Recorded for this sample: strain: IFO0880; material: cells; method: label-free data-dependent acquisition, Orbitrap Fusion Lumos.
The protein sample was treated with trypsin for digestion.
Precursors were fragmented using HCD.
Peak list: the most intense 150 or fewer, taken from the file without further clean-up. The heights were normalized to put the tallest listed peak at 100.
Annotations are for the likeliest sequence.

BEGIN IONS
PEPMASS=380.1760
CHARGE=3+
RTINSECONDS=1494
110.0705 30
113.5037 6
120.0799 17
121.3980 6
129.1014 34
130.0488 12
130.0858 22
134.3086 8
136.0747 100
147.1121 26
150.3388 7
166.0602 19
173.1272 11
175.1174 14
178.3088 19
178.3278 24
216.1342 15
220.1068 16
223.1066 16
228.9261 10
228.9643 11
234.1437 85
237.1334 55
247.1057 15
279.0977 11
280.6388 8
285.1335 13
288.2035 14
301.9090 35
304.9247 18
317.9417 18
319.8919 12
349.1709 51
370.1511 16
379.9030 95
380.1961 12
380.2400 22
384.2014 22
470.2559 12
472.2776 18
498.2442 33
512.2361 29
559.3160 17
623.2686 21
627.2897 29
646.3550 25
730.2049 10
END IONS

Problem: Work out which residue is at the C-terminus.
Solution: K = lysine.

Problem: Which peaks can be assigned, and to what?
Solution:
m/z 147.11: y(1) +K
m/z 234.14: y(2) +S
m/z 349.17: y(3) +D
m/z 512.24: y(4) +Y
m/z 237.13: b(2) +VH
m/z 384.20: b(3) +F
m/z 498.24: b(5) +GG
m/z 627.29: b(6) +E
m/z 129.10: y(1)-H2O
m/z 130.09: y(1)-NH3
m/z 216.13: y(2)-H2O
m/z 623.27: y(5)-H2O
m/z 279.10: int(YD)
m/z 285.13: int(HF)
m/z 110.07: H immonium
m/z 120.08: F immonium
m/z 136.07: Y immonium

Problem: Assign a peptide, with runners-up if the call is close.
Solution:
- VHFGGEYDSK, 0.99

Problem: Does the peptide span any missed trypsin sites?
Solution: None present.

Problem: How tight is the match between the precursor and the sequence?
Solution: Theoretical m/z = 380.1770, thus error = -2.6 ppm.

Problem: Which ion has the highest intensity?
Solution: m/z 136.0747 is Y immonium: the immonium ion of tyrosine.